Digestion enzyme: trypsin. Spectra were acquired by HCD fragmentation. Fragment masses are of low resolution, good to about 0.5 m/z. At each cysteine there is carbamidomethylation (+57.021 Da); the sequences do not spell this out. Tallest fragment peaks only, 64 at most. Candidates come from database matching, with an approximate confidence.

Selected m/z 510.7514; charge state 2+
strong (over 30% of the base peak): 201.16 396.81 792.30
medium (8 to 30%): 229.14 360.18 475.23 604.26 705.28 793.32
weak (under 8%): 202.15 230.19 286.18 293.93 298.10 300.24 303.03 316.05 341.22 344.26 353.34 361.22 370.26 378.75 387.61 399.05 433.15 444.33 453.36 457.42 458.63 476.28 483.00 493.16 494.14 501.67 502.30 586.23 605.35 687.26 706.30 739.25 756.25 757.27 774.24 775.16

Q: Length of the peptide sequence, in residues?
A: 9 residues.

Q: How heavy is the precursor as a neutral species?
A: 1019.488 Da, the result of (m/z minus 1.00728) times 2.

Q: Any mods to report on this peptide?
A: No, there is none to report.

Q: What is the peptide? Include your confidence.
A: DISTEDGKR, confident, 99%

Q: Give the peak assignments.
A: 201.16 = a2+, 229.14 = b2+, 298.10 = b3-H2O+, 316.05 = b3+, 353.34 = y6++, 360.18 = y3+, 361.22 = y3+ isotope, 387.61 = y7-H2O++, 396.81 = y7++, 453.36 = y8++, 475.23 = y4+, 476.28 = y4+ isotope, 501.67 = precursor-H2O++, 604.26 = y5+, 605.35 = y5+ isotope, 705.28 = y6+, 706.30 = y6+ isotope, 774.24 = y7-H2O+, 792.30 = y7+, 793.32 = y7+ isotope

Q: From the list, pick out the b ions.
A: b2 and b3.

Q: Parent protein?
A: Sporulation protein YdcC (ydcC, P96619), residues 248 to 256.

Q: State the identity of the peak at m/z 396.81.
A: The signal at m/z 396.81 corresponds to y7++, namely the last 7 residues (STEDGKR), charge 2+.

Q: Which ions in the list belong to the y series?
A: y3, y4, y5, y6, y7 and y8.